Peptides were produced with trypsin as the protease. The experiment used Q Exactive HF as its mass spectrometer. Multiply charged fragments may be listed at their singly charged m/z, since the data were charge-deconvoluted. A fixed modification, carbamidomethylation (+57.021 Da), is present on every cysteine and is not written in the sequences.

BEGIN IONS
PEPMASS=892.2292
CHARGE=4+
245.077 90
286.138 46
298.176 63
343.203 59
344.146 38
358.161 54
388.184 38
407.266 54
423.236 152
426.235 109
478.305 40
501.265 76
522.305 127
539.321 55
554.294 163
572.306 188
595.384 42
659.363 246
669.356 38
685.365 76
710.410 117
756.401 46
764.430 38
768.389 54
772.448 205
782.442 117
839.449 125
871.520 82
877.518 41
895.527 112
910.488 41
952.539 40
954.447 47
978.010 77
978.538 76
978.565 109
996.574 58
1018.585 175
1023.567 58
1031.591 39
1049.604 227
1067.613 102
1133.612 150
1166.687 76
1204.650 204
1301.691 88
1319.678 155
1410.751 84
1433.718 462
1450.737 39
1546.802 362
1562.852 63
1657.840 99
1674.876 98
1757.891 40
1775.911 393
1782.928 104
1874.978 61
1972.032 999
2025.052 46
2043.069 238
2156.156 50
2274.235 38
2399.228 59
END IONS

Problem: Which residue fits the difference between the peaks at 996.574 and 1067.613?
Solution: The difference is 71.039, which corresponds to alanine (A), residue mass 71.037.

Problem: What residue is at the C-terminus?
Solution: The residue is arginine (R).

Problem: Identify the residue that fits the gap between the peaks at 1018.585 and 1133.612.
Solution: Delta = 115.027; match: aspartate (D) (residue mass 115.027).

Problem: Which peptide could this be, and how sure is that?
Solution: {"TGTQLAPLLTAVDELAPVTQLNDADFVLHVFTR": 0.99}

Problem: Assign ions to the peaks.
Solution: y17 = 1972.032, y12 = 1433.718, y15 = 1775.911, y13 = 1546.802, y5 = 659.363, y18 = 2043.069, b11-H2O = 1049.604, y6 = 772.448, y10 = 1204.650, b6 = 572.306, y8 = 1018.585, b6-H2O = 554.294, y11 = 1319.678, y3 = 423.236, y9 = 1133.612, y4 = 522.305, b8 = 782.442, b9 = 895.527, internal PVTQ = 426.235, b10-H2O = 978.565, b11 = 1067.613, y14-NH3 = 1657.840, y14 = 1674.876, internal DE = 245.077, b14 = 1410.751, y7 = 871.520, y17-NH3²⁺ = 978.010, b5 = 501.265, b12 = 1166.687, internal PVT = 298.176, y16 = 1874.978, b10 = 996.574, internal PVTQL = 539.321, internal DEL = 358.161, y19 = 2156.156, y18-H2O = 2025.052, internal AVD = 286.138, internal PLLTAV = 595.384, b9-H2O = 877.518, y15-H2O = 1757.891, b7 = 669.356, b4 = 388.184, b8-H2O = 764.430, internal VDE = 344.146

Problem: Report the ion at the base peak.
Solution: m/z 1972.032 is labelled y17, which refers to the last 17 residues (PVTQLNDADFVLHVFTR), charge 1+.

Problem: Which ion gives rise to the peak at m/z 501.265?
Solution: The signal at m/z 501.265 is annotated b5: the first 5 residues (TGTQL), charge 1+.

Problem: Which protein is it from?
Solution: Trans-aconitate 2-methyltransferase (tam1, A0ABY3YT96), residues 168 to 200.